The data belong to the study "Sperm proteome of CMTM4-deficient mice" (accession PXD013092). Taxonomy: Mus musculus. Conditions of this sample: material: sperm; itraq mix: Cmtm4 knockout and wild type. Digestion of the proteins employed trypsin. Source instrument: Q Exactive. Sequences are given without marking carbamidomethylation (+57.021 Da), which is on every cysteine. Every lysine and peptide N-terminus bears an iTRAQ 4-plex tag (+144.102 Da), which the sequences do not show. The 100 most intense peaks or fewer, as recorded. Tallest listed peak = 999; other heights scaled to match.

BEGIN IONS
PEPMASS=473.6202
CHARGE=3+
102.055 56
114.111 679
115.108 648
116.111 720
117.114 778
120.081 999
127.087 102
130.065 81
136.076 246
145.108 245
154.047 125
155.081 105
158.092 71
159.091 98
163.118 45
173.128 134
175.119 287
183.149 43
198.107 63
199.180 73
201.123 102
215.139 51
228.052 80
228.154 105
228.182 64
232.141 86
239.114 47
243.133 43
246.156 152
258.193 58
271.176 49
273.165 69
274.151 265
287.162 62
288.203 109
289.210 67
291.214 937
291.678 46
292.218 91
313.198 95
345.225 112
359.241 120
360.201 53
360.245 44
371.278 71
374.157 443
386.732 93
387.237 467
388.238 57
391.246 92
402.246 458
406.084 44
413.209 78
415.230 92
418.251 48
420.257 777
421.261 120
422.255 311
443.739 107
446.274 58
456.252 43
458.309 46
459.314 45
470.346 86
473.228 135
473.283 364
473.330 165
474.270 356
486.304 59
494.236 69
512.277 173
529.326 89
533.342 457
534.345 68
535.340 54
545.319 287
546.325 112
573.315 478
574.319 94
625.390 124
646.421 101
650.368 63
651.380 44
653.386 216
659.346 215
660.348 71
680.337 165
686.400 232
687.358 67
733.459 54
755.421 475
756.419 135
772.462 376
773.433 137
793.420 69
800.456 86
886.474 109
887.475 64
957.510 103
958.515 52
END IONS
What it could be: {"ELWLSLIEK": 0.99}
Molecular formula: C62[13C]6H111N13[15N]2O17
Monoisotopic mass: 1417.8424 Da
Explained intensity: 52%
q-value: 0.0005
Protein match: Adenylate kinase 9 (Ak9, G3UYQ4)
Organism: Mus musculus
Order taken from the database: none
Identified fragments: 291.214 is y1, 420.257 is y2, 533.342 is y3, 646.421 is y4, 733.459 is y5, 274.151 is b1, 387.237 is b2, 573.315 is b3, 686.400 is b4, 773.433 is b5, 402.246 is y2-H2O, 755.421 is b5-H2O, 246.156 is a1, 359.241 is a2, 545.319 is a3, 102.055 is imm. E, 159.091 is imm. W, 145.108 is cleaved tag, 114.111 is reporter ion, 115.108 is reporter ion, 116.111 is reporter ion, 117.114 is reporter ion, 292.218 is y1 isotope, 360.245 is a2 isotope, 388.238 is b2 isotope, 421.261 is y2 isotope, 534.345 is y3 isotope, 546.325 is a3 isotope, 574.319 is b3 isotope, 756.419 is b5-H2O isotope